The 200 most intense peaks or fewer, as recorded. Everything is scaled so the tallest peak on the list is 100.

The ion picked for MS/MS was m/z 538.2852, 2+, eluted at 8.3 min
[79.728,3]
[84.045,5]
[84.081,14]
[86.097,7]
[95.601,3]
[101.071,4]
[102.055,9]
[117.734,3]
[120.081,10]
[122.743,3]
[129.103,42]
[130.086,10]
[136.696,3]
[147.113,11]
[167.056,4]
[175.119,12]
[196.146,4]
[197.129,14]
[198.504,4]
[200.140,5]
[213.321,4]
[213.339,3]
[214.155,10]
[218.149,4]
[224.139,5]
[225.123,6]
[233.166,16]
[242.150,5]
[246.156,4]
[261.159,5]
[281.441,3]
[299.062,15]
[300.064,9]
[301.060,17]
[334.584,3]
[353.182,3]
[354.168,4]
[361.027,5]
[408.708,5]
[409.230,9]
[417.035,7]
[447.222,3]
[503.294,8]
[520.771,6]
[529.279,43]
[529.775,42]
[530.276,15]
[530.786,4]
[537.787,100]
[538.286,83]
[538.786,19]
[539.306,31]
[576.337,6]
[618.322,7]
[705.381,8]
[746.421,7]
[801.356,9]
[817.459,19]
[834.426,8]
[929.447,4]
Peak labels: 147.113 [y1 +K], 218.149 [y2 +A], 576.337 [y5 +ETK], 705.381 [y6 +E], 834.426 [y7 +E], 242.150 [b2 +QL], 929.447 [b8], 129.103 [y1-18], 130.086 [y1-17], 200.140 [y2-18], 408.708 [y7-18(2+)], 224.139 [b2-18], 225.123 [b2-17], 353.182 [b3-18], 354.168 [b3-17], 101.071 [a1], 214.155 [a2], 529.279 [precursor-18(2+)], 538.286 [precursor(2+)], 84.045 [imm E-18], 84.081 [imm K-17], 86.097 [imm L/I], 102.055 [imm E], 538.786 [precursor(2+) M+1]
Best hit: QLEEETKAK
Certainty: firm
Modified residues: none
Intensity explained: 44%
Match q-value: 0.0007

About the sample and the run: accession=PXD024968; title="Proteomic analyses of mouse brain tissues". Biological source: Mus musculus. Peptides were generated by digestion with trypsin. Recorded with HCD fragmentation (instrument: Q Exactive HF).